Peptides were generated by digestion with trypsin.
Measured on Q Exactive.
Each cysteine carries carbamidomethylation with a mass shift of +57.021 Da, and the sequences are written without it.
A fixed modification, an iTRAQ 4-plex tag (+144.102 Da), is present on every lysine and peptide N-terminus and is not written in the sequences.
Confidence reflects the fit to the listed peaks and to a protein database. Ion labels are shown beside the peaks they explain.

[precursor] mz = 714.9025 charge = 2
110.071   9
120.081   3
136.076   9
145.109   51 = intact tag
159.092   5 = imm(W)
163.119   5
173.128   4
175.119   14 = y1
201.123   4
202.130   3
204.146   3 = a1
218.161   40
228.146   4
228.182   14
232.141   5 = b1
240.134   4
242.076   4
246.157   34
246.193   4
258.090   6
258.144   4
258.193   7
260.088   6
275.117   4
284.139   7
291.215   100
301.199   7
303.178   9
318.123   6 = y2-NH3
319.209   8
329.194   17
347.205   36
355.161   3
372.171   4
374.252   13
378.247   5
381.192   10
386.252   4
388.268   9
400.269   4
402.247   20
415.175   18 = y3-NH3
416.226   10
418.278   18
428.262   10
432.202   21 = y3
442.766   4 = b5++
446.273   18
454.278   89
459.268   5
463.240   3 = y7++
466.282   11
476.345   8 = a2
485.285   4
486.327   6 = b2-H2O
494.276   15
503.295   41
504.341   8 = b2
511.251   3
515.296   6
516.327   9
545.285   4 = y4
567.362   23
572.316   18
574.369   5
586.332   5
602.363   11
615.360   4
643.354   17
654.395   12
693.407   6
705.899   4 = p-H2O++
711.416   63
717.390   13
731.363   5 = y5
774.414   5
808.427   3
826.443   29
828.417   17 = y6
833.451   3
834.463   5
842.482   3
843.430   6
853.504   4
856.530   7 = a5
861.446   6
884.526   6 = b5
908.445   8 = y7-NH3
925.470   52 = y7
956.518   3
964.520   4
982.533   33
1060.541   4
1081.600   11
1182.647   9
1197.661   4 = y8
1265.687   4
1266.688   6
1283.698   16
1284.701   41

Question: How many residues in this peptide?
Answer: Its length is 9 residues.

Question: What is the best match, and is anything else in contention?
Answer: SKPPWIPCR
Match confidence: near certain, 98%
Probably co-isolated: TTVGVDGSLYK, charge 2, m/z 714.40; its peaks: y1 291.215, b2 347.205, b3 446.273, y2 454.278, b4 503.295, y3 567.362, b5 602.363, y4 654.395, y5 711.416, b6 717.390, b7 774.414, y6 826.443, b8 861.446, y8 982.533, y9 1081.600, y10 1182.647